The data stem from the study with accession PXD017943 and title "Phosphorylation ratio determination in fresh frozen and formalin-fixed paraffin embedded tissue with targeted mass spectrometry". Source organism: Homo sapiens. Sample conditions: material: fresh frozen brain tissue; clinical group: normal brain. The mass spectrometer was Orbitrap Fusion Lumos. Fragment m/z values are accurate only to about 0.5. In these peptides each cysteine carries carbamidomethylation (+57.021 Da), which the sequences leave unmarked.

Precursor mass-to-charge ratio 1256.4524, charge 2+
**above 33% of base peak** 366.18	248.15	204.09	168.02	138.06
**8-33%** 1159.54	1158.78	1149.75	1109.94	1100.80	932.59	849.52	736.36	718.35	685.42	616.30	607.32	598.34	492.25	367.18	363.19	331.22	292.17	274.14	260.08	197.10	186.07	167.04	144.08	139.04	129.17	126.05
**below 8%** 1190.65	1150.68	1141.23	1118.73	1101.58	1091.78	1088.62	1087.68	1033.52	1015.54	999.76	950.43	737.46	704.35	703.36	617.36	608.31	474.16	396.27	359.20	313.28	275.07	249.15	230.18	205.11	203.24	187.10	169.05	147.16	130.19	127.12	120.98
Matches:
* SDGVKESS(ph)ES(ph)TNT(ph)TIEDEDTK: 25%
* SDGVKESS(ph)EST(ph)NT(ph)TIEDEDTK: 15%
* SDGVKESS(ph)ES(ph)T(ph)NTTIEDEDTK: 15%
* SDGVKESSES(ph)T(ph)NT(ph)TIEDEDTK: 5%
* another sequence or form: 40%
Neutral mass: 2510.890 Da
Fragment assignments, assuming the first: 248.15 = y2, 736.36 = y6, 186.07 = b2-NH3, 129.17 = y1-H2O, 616.30 = b6, 492.25 = y4, 607.32 = y5, 849.52 = y7, 260.08 = b3, 331.22 = a4, 598.34 = b6-H2O, 718.35 = y6-H2O, 363.19 = y3, 685.42 = b7-H2O, 230.18 = y2-H2O, 147.16 = y1, 737.46 = y6 13C, 359.20 = b4, 1033.52 = y9-H3PO4, 950.43 = y8, 617.36 = b6 13C, 703.36 = b7, 474.16 = y4-H2O, 608.31 = y5 13C